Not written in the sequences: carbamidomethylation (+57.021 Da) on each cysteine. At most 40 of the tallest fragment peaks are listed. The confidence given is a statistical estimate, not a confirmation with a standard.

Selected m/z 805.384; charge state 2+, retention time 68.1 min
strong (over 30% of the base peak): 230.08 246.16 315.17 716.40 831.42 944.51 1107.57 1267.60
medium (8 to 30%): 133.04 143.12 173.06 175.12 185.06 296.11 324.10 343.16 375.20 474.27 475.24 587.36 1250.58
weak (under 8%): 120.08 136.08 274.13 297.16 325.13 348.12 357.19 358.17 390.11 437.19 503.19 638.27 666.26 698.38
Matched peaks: y_1 175.12; y_2 246.16; y_3 375.20; y_4 474.27; y_5 587.36; y_6 716.40; y_7 831.42; y_8 944.51; y_9 1107.57; y_10 1267.60; b_2 173.06; b_3 230.08; b_4 343.16; b_5 503.19; b_6 666.26; y_3-H2O 357.19; y_6-H2O 698.38; y_10-NH3 1250.58; a_4 315.17; a_6 638.27; internal IC 274.13; internal CY-CO 296.11; internal CY 324.10; internal ICY 437.19; imm. C(cam) 133.04; imm. Y 136.08
Matches: {"DGGICYLDEIVEAR": "99%"}
Modified residues: only the fixed ones
Formula: C68H108N18O25S
Theoretical neutral mass: 1608.7454 Da
Bond coverage: 12 of 13
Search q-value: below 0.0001
Protein match: CbbQ/NirQ/NorQ/GpvN family protein (BruAb2_0929, Q576W9)
Protein positions: 101-114
Observed mass: 1608.753 Da

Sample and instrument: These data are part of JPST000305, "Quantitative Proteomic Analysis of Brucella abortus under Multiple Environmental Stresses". Species: Brucella abortus. Sample conditions: strain: 104-M; material: cells. The protease used was trypsin. Acquired on Q Exactive.